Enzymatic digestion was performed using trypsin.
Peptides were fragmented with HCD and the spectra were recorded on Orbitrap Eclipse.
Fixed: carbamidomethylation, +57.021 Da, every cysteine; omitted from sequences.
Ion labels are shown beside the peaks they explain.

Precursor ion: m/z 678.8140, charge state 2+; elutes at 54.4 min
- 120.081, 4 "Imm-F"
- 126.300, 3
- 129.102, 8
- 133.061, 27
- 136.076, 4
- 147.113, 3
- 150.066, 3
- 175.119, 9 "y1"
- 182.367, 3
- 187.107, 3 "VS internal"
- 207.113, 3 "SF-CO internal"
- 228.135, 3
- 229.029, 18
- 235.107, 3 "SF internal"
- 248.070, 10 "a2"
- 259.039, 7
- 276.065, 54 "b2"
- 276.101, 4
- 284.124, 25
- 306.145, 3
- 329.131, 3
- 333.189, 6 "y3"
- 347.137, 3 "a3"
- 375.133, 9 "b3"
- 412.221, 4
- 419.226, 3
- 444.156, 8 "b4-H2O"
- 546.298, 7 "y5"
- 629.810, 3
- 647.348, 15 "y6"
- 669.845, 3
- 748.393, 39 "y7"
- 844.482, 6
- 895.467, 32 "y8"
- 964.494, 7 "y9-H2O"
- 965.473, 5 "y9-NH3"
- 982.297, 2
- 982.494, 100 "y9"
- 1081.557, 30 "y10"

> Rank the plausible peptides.
DCVSFTTNVSAR (very strong)